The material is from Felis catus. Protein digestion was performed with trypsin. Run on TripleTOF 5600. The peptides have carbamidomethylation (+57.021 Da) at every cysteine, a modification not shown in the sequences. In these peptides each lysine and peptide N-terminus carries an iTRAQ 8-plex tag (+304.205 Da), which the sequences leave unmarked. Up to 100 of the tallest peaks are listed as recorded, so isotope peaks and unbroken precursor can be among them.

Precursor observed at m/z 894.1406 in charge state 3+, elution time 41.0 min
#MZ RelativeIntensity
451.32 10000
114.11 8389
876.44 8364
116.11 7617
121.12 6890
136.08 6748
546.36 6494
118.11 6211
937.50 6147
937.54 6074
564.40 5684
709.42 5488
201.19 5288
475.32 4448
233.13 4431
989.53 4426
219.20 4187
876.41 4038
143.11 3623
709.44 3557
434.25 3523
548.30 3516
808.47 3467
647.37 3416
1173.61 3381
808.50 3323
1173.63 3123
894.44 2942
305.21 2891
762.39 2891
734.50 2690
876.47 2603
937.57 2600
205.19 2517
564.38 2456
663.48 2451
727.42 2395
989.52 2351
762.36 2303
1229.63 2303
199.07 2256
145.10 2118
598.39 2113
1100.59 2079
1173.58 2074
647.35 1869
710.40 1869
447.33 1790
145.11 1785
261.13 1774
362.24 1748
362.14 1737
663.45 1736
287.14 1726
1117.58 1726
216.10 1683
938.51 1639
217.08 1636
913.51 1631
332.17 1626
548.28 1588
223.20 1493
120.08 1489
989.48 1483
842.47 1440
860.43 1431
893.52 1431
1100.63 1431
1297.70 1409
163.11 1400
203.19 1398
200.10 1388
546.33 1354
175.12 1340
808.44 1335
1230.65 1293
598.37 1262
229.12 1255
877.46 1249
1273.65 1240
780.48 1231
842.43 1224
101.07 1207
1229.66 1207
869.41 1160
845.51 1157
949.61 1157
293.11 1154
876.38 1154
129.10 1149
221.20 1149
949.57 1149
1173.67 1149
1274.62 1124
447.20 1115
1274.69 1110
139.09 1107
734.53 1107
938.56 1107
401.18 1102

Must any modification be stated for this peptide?
The answer is no.

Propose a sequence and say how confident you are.
GLAYVEYESESQASQAVLK (almost certain)

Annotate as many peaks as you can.
451.32  y(1) +K
564.40  y(2) +L
663.48  y(3) +V
734.50  y(4) +A
949.61  y(6) +SQ
362.24  b(1) +G
475.32  b(2) +L
546.36  b(3) +A
709.42  b(4) +Y
808.47  b(5) +V
937.54  b(6) +E
1100.59  b(7) +Y
1229.63  b(8) +E
447.33  a(2)
287.14  int. SQA
136.08  imm. Y
114.11  tag reporter
116.11  tag reporter
118.11  tag reporter

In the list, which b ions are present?
b1, b2, b3, b4, b5, b6, b7 and b8.

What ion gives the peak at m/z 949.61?
Identity of m/z 949.61: y(6) - the last 6 residues (SQAVLK), charge 1+.